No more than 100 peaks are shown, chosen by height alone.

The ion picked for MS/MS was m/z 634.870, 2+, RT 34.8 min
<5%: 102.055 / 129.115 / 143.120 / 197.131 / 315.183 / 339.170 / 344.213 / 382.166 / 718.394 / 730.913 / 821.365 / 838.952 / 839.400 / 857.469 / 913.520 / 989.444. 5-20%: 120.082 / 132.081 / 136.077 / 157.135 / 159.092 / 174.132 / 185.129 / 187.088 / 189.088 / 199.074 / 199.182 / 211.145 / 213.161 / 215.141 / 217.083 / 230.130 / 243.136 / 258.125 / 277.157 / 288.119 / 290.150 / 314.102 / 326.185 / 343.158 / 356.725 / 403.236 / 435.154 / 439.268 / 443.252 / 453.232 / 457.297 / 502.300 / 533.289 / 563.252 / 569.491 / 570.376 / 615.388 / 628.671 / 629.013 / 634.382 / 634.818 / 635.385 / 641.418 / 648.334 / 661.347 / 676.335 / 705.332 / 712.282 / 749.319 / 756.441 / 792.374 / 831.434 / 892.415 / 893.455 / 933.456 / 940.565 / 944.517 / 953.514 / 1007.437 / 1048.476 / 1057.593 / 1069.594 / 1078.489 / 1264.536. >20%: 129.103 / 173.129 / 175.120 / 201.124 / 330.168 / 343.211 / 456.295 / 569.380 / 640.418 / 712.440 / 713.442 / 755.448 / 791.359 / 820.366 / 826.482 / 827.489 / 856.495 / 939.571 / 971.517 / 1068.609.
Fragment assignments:
175.120	y1 +R
290.150	y2 +D
403.236	y3 +L
502.300	y4 +V
615.388	y5 +L
712.440	y6 +P
356.725	y6²⁺
826.482	y7 +N
939.571	y8 +I
1068.609	y9 +E
201.124	b2 +SL
330.168	b3 +E
443.252	b4 +I
173.129	a2
102.055	Imm-E
129.115	Imm-R
174.132	a2 13C
713.442	y6 13C
827.489	y7 13C
Best hit: SLEINPLVLDR (almost certain)
Mods: none; Chemical formula: C56H97N15O18; Share of listed intensity explained: 32%; Cleavages seen: 9 of 10; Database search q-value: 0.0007; Protein: Succinyl-CoA synthetase subunit beta (GFC01_12890, A0A6N7ISM7); Location: 188-198; Precursor neutral mass: 1267.725 Da
Probable co-eluting peptide: AWKFGDDIDTDAIIPAR (3+, m/z 635.33): b2 258.125, y3 343.211, y4 456.295, b4 533.289, y5 569.380, y6 640.418, y7 755.448, b7 820.366, y8 856.495, b8 933.456, y9 971.517, b9 1048.476

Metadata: Sampled organism(s): Desulfofundulus sp. TPOSR. Experimental condition: strain: TPOSR (DSM 110707); genome: GCF_011393055.1; material: cells; treatment: lactate (20 mM) as electron donor; time: mid-exponential phase. Enzymatic digestion was performed using trypsin. Peptides were fragmented with HCD and the spectra were recorded on Orbitrap Exploris 480.